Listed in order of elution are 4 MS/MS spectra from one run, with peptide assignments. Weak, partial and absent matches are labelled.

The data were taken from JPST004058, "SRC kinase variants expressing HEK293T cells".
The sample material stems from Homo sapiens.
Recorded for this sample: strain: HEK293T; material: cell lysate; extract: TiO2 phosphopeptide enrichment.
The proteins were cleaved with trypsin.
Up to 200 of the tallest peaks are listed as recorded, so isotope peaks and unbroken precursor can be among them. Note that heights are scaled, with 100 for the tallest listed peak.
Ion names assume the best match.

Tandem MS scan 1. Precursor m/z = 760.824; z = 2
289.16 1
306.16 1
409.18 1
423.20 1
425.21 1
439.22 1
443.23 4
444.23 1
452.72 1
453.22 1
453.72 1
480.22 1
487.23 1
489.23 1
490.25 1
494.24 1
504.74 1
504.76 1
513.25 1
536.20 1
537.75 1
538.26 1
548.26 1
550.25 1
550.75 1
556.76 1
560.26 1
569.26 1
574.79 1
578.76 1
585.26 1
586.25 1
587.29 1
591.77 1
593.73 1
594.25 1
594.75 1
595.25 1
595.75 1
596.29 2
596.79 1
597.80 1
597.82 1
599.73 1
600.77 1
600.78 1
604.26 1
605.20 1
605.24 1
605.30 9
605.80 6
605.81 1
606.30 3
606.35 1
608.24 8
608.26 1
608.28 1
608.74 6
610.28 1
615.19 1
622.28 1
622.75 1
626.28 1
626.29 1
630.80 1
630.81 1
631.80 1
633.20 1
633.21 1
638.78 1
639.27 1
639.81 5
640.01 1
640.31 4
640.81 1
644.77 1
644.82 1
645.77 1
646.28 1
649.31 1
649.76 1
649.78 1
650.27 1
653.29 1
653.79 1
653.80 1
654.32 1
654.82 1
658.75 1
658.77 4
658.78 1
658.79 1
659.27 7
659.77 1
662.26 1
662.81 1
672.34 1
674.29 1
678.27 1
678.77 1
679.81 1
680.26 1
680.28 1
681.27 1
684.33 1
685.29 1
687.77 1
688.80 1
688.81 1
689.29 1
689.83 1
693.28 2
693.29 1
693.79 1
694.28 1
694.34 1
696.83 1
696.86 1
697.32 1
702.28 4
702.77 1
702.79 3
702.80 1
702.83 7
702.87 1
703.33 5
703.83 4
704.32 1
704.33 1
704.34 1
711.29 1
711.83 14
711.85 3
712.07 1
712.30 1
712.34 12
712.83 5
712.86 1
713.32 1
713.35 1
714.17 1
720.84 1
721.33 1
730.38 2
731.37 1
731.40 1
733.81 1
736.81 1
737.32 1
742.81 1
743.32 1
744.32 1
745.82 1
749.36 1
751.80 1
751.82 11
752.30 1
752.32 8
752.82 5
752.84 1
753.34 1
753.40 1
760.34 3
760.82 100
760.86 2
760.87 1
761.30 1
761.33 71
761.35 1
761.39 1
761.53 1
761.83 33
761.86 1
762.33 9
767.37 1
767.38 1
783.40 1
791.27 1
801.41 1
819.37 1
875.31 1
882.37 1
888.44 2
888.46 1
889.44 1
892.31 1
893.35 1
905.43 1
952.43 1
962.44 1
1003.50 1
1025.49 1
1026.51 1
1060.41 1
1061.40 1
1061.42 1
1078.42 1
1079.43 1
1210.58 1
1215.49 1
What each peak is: 760.82 -> p^2; 711.83 -> p-98^2; 751.82 -> p-18^2; 605.30 -> y12^2; 752.32 -> p-18^2 13C; 608.24 -> b12^2; 608.74 -> b12^2 13C; 605.80 -> y12^2 13C; 639.81 -> y13-98^2; 752.82 -> p-18^2 13C2; 658.77 -> b13^2; 443.23 -> y4; 702.28 -> b14^2; 640.31 -> y13-98^2 13C; 606.30 -> y12^2 13C2; 702.79 -> b14^2 13C; 888.44 -> y9; 693.28 -> b14-18^2; 730.38 -> y7; 596.29 -> y12-18^2; 649.76 -> b13-18^2; 1060.41 -> b11-18; 1078.42 -> b11; 1061.42 -> b11-18 13C; 752.30 -> p-17^2; 688.80 -> y13^2; 444.23 -> y4 13C; 640.81 -> y13-98^2 13C2; 889.44 -> y9 13C; 596.79 -> y12-18^2 13C; 615.19 -> b6-18; 650.27 -> b13-18^2 13C; 653.29 -> b14-98^2; 425.21 -> y4-18; 791.27 -> b8; 1215.49 -> b12; 1079.43 -> b11 13C; 801.41 -> y8; 1025.49 -> y10; 783.40 -> y8-18; 306.16 -> y3; 892.31 -> b9; 513.25 -> y10^2; 556.76 -> y11^2; 689.29 -> y13^2 13C; 633.20 -> b6; 693.29 -> b8-98; 409.18 -> int(PSHS); 653.79 -> b14-98^2 13C
Matches:
- GSS(ph)PSHSATSVHTSV [0.95]
- GSSPS(ph)HSATSVHTSV [0.05]
The doubt is over which residue is modified.
Mods: phosphorylation on S3 | Bonds covered: 12 of 14 | Protein: Phosphatidylinositol-3-phosphate phosphatase MTMR1 (MTMR1, Q13613) | Species: Homo sapiens

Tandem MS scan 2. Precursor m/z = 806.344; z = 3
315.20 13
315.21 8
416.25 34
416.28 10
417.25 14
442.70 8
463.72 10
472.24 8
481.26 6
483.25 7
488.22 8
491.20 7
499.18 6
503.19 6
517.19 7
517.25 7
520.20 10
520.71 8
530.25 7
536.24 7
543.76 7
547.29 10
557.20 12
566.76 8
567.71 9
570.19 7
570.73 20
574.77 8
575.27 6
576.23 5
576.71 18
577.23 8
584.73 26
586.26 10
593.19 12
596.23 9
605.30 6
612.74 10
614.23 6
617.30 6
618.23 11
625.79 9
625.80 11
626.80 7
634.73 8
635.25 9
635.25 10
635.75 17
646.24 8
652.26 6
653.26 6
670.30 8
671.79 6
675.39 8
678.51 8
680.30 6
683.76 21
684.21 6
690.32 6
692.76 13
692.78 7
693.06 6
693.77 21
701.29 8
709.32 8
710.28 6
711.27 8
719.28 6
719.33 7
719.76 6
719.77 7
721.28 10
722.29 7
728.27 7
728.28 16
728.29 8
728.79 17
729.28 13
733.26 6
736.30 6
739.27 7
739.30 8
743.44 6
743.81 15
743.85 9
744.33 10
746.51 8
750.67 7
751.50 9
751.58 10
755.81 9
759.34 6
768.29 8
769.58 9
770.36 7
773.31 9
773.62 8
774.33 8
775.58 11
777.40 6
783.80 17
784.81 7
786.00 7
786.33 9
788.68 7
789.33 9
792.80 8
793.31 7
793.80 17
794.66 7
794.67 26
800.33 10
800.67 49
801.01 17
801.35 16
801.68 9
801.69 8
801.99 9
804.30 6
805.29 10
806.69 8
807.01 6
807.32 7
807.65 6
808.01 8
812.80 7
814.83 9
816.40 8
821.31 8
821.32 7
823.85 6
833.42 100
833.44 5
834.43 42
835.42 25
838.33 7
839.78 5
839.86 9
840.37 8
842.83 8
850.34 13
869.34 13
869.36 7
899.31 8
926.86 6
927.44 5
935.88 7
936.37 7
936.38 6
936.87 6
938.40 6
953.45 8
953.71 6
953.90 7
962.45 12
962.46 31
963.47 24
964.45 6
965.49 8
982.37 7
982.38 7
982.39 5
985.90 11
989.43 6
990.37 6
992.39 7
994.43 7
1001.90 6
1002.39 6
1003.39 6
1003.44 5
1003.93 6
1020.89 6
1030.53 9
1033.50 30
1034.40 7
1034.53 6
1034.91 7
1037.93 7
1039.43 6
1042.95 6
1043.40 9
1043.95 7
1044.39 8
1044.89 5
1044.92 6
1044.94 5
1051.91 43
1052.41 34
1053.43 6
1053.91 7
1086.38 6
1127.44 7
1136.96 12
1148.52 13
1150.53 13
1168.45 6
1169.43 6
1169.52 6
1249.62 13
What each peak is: 833.42 -> y8; 800.67 -> p-17^3; 1051.91 -> b19^2; 834.43 -> y8 13C; 1052.41 -> b19^2 13C; 416.25 -> y4; 962.46 -> y9; 1033.50 -> y10; 584.73 -> b10^2; 835.42 -> y8 13C2; 963.47 -> y9 13C; 683.76 -> b12-18^2; 783.80 -> b14-18^2; 801.01 -> p-17^3 13C; 801.35 -> p-17^3 13C2; 728.28 -> b13^2; 743.81 -> b14-98^2; 417.25 -> y4 13C; 1148.52 -> y11; 692.76 -> b12^2; 315.20 -> y3; 547.29 -> y5; 586.26 -> b11-98^2; 721.28 -> b6-18; 520.20 -> b9^2; 800.33 -> p-18^3; 801.68 -> p-17^3 13C3; 1043.40 -> b19-17^2; 839.86 -> y16^2; 635.25 -> b11^2; 442.70 -> b8-98^2; 739.30 -> b6; 709.32 -> y14-18^2; 840.37 -> y16^2 13C; 574.77 -> y11^2; 816.40 -> y8-17; 821.31 -> b15^2; 801.69 -> p-17^3 13C3; 792.80 -> b14^2; 936.37 -> b17^2 13C; 770.36 -> b7-98; 992.39 -> b18-18^2; 719.77 -> b13-17^2; 935.88 -> b17^2; 722.29 -> b6-18 13C; 483.25 -> b4-98; 812.80 -> b15-17^2; 530.25 -> y5-17; 1127.44 -> b21-17^2; 517.25 -> y10^2; 793.31 -> b14^2 13C; 982.38 -> b8; 652.26 -> b5; 926.86 -> b17-18^2; 575.27 -> y11^2 13C; 936.87 -> b17^2 13C2; 719.28 -> b13-18^2; 936.38 -> b17^2 13C; 1168.45 -> b10; 1003.44 -> y19-17^2
Matches:
- RAS(ph)WASENGETDAEGTQMTPAK [0.70]
- RASWAS(ph)ENGETDAEGTQMTPAK [0.25]
The doubt is over which residue is modified.
Protein: General transcription factor 3C polypeptide 1 (GTF3C1, Q12789) | Species: Homo sapiens

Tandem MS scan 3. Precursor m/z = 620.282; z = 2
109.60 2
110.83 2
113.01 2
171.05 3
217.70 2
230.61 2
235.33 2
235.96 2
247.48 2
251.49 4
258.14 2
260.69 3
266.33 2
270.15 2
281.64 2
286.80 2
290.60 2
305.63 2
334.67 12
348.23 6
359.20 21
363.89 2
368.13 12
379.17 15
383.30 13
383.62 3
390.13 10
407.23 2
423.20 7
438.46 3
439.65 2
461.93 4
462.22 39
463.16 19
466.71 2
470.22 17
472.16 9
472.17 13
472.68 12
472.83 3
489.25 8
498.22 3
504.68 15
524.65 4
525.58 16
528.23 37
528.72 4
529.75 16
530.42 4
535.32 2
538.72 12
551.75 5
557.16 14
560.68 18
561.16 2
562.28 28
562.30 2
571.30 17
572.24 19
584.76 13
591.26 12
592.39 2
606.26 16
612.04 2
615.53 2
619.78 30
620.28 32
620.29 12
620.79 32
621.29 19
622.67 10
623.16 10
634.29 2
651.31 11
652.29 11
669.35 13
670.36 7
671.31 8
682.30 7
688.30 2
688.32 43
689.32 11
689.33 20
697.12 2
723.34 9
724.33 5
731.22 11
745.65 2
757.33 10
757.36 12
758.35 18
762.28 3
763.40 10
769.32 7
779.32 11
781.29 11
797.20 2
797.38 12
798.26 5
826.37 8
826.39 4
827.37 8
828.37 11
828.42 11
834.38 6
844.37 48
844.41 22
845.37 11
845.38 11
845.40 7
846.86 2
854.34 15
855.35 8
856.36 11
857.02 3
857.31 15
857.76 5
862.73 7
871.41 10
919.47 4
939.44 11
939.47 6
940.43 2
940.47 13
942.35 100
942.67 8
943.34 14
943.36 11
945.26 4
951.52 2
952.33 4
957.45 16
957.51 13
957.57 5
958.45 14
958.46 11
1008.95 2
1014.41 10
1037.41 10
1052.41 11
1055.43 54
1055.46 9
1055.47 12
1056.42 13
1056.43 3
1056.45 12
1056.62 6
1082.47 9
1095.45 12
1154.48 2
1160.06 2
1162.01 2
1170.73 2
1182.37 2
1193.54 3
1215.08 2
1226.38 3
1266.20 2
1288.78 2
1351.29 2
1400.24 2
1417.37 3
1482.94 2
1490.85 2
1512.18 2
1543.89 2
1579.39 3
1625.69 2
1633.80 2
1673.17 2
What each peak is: 942.35 -> y8; 1055.43 -> y9; 844.37 -> y8-98; 688.32 -> y6; 462.22 -> y4; 528.23 -> y9^2; 620.28 -> p^2; 620.79 -> p^2 13C; 463.16 -> y8-17^2; 621.29 -> p^2 13C2; 571.30 -> p-98^2; 957.45 -> y9-98; 379.17 -> y7-98^2; 943.34 -> y8 13C; 584.76 -> y10^2; 591.26 -> y5; 689.32 -> y6 13C; 845.38 -> y8-98 13C; 943.36 -> y8 13C; 845.37 -> y8-98 13C; 757.33 -> y7-98; 1037.41 -> y9-18; 528.72 -> y9^2 13C; 258.14 -> y2-18
Matches:
- ALLSS(ph)PEGEEK [0.98]
Mods: phosphorylation on S5 | Bonds covered: 6 of 10 | Protein: E3 ubiquitin-protein ligase MYCBP2 (MYCBP2, O75592) | Species: Homo sapiens

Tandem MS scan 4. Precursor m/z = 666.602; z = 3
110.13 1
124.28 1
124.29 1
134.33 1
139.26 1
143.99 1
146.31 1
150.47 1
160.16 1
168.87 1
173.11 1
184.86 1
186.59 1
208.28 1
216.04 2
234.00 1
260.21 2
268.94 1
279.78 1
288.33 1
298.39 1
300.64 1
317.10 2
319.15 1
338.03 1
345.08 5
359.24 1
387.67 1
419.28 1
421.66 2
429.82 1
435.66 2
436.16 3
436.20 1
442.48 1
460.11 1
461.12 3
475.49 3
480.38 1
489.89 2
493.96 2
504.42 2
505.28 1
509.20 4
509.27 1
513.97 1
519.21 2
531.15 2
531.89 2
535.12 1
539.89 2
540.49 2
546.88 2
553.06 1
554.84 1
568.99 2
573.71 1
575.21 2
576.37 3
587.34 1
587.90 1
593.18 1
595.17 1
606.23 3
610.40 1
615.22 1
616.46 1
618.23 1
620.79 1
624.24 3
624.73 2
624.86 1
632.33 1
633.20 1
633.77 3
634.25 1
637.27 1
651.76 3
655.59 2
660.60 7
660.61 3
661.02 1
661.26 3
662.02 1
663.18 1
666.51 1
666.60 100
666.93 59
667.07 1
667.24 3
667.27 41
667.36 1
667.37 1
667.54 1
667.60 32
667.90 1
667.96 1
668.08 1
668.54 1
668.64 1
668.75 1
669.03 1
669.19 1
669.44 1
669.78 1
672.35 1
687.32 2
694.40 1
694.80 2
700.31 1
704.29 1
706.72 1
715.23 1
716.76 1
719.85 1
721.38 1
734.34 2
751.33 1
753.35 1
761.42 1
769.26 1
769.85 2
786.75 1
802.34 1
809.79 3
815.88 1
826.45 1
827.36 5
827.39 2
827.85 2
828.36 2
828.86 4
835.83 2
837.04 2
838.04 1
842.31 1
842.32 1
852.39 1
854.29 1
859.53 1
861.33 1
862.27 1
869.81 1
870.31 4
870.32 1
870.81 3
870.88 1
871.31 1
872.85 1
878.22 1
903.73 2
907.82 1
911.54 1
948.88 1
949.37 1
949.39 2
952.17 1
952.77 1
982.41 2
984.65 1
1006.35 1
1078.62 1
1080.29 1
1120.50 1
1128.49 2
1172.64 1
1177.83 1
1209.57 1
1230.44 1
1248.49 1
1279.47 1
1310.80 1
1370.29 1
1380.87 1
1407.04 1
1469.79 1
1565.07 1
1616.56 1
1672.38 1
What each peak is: 666.60 -> p^3; 666.93 -> p^3 13C; 667.27 -> p^3 13C2; 660.60 -> p-18^3; 345.08 -> b2; 827.36 -> y14^2; 870.31 -> b7; 624.24 -> b10^2; 827.85 -> y14^2 13C; 624.73 -> b10^2 13C; 531.15 -> b4; 769.85 -> y13^2; 216.04 -> imm(Y(ph)); 435.66 -> b7^2; 1128.49 -> y9; 870.32 -> b14^2 13C; 615.22 -> b10-18^2; 869.81 -> b14^2; 715.23 -> b6-18; 460.11 -> b3; 751.33 -> y6; 573.71 -> b9^2; 948.88 -> y15^2; 852.39 -> y7; 842.31 -> a7
Matches:
- TY(ph)DATTHFETTC(cam)DDIK [0.99]
Mods: phosphorylation on Y2 and carbamidomethylation on C12 | Bonds covered: 8 of 15 | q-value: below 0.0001 | Protein: Rab GDP dissociation inhibitor beta (GDI2, P50395) | Species: Homo sapiens